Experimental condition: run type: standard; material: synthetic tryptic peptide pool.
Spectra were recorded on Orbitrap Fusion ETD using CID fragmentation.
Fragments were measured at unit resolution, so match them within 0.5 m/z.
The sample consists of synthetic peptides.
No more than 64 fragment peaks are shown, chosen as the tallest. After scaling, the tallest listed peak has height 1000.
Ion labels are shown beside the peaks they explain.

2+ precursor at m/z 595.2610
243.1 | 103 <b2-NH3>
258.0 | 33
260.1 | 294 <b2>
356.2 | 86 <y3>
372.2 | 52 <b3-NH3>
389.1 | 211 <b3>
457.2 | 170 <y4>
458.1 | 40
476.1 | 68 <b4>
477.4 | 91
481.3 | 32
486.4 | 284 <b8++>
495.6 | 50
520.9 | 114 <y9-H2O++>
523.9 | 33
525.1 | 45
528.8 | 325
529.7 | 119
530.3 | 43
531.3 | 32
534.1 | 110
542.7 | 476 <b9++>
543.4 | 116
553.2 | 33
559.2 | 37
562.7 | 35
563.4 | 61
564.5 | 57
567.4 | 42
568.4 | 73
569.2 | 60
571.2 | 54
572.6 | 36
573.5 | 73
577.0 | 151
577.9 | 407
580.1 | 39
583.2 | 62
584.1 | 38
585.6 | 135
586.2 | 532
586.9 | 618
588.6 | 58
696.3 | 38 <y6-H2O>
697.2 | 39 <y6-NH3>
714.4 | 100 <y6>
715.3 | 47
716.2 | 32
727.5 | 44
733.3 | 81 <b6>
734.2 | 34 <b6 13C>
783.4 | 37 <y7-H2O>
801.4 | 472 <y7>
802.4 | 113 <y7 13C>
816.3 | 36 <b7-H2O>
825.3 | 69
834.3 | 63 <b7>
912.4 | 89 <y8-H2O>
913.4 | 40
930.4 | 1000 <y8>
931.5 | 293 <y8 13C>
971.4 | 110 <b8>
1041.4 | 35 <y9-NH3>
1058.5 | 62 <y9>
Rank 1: MQESQETHIS
Estimated confidence: 0.99
Formula: C47H76N14O20S; Calculated monoisotopic mass: 1188.5081 Da; Mass error: -0.6 ppm; Matched intensity: 53%; Backbone bonds with an ion: 8 of 9; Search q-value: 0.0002; Termini: one end was not made by the enzyme; Residues the ladder does not order: Q5-E6